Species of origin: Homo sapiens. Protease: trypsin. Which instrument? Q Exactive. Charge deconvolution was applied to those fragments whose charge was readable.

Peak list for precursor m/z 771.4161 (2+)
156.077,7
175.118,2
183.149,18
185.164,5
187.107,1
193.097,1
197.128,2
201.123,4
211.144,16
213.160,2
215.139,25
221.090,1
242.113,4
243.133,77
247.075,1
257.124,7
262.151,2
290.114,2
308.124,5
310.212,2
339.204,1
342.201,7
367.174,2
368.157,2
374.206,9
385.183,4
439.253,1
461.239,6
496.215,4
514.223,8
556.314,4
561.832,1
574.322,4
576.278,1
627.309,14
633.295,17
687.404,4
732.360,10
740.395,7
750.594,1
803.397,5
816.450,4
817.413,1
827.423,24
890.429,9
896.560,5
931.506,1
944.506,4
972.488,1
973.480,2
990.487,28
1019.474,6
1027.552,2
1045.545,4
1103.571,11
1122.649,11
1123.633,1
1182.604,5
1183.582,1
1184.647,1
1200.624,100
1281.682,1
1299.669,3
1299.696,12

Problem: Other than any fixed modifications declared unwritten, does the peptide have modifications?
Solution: No, there is none to report.

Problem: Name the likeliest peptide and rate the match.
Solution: IEVPLYSLLEQTH
Confidence: firm, 99%

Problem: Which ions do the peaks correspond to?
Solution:
1200.624	y10
243.133	b2
990.487	y8
215.139	a2
827.423	y7
183.149	internal-PL-CO
211.144	internal-PL
627.309	y5
1299.696	y11
1103.571	y9
374.206	internal-PLY
514.223	y4
342.201	b3
740.395	y6
156.077	y1
257.124	y2
461.239	internal-PLYS
1182.604	y10-H2O
687.404	internal-PLYSLL
385.183	y3
496.215	y4-H2O
201.123	internal-SL
574.322	internal-PLYSL
310.212	internal-VPL
197.128	internal-VP
367.174	y3-H2O
368.157	y3-NH3
439.253	b4
1281.682	y11-H2O